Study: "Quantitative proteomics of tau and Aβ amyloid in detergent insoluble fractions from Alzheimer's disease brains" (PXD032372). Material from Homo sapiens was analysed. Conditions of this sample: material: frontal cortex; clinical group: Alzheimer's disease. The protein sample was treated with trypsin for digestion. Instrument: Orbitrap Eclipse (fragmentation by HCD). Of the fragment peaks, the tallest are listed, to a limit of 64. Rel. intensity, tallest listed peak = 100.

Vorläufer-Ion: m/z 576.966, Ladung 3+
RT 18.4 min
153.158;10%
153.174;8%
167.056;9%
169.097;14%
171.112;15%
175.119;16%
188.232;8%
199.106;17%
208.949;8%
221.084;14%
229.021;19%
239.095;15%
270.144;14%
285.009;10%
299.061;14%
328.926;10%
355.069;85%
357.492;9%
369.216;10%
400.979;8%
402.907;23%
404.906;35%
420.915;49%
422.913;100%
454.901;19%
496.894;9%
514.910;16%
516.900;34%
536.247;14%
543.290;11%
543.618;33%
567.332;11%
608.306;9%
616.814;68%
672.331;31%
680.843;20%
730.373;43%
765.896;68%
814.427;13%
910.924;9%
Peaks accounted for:
| m/z | ion |
|---|---|
| 171.112 | a2 |
| 175.119 | y1 |
| 199.106 | b2 |
| 270.144 | b3 |
| 369.216 | b4 |
| 608.306 | y10-NH3²⁺ |
| 616.814 | y10²⁺ |
| 672.331 | y11-NH3²⁺ |
| 680.843 | y11²⁺ |
| 730.373 | y12²⁺ |
| 765.896 | y13²⁺ |
| 814.427 | y14²⁺ |
Interpretation: TPAVQPQHSHESVRR [fairly high]
Modified residues: none
Intensity explained: 35%
Backbone bonds with an ion: 6 of 14
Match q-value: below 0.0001
Protein match: Protein FAM131B (FAM131B, Q86XD5)
Residues: 94-108
Taxon: Homo sapiens
Stretches of unproven order: P6-R14